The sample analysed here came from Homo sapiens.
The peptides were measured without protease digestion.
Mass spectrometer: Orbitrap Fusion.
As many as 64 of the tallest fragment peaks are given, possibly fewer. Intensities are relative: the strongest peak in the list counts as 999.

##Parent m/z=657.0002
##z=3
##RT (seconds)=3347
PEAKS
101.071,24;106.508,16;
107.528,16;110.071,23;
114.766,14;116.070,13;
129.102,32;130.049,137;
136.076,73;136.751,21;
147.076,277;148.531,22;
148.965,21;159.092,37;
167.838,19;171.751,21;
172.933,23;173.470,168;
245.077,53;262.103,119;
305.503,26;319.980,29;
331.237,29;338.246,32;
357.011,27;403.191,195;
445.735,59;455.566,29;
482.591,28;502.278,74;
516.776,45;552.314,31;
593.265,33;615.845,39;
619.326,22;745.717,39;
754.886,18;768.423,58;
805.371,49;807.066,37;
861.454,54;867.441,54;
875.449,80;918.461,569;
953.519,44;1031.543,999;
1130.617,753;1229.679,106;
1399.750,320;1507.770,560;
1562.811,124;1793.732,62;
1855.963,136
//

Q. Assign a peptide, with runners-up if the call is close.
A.
1. YYRGAHGIIVVYDVTDQ (confident, 99%)

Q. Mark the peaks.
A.
147.076	y1 +Q
262.103	y2 +D
805.371	b7
403.191	b7 2+
918.461	b8 +I
1031.543	b9 +I
1130.617	b10 +V
1229.679	b11 +V
1507.770	b13 +YD
130.049	y1-NH3
245.077	y2-NH3
101.071	immonium Q
110.071	immonium H
136.076	immonium Y

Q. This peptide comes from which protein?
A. Ras-related protein Rab-1A (RAB1A, P62820), residues 80 to 96; the same sequence is also encoded elsewhere (other genes: 1).